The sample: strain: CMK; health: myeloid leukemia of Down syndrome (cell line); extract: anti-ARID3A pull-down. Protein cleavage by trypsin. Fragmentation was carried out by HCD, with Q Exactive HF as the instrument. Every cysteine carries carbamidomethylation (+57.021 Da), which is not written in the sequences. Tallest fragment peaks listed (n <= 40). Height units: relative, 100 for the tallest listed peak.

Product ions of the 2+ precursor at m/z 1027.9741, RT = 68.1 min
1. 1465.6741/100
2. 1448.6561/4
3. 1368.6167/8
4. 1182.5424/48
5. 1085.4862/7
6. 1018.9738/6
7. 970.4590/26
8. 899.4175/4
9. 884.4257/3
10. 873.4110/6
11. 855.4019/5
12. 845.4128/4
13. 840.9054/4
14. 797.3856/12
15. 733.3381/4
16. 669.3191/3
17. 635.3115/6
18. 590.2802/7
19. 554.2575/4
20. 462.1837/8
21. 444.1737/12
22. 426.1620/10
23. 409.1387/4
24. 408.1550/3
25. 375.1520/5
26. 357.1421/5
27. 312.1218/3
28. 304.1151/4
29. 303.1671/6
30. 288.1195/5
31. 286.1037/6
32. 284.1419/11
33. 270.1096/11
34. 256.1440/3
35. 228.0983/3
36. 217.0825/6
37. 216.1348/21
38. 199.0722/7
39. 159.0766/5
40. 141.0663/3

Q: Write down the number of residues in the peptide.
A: Number of residues: 20.

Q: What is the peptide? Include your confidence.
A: {"ASESSKPWPDATYGTGSASR": "99%"}

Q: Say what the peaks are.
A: {"141.07": "b2-H2O", "159.08": "b2", "199.07": "internal-SE-H2O", "216.13": "internal-SK", "217.08": "internal-SE", "256.14": "internal-PW-CO", "270.11": "b3-H2O", "284.14": "internal-PW", "286.10": "internal-SES-H2O", "288.12": "b3", "303.17": "internal-SSK", "304.12": "internal-SES", "357.14": "b4-H2O", "375.15": "b4", "444.17": "b5-H2O", "462.18": "b5", "590.28": "b6", "635.31": "y7", "669.32": "b7-H2O", "733.34": "y14²⁺", "797.39": "y15²⁺", "840.91": "y16²⁺", "845.41": "a8", "855.40": "b8-H2O", "873.41": "b8", "884.43": "y17²⁺", "899.42": "y9", "970.46": "b9", "1018.97": "p-H2O²⁺", "1085.49": "b10", "1182.54": "y12", "1368.62": "y13", "1448.66": "y14-NH3", "1465.67": "y14"}

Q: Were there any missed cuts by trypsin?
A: Zero missed sites.

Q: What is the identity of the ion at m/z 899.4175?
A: The annotation at m/z 899.4175 is y9, which stands for the last 9 residues (TYGTGSASR), charge 1+.

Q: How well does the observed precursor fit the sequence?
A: Error -0.2 ppm vs. calculated m/z 1027.9743.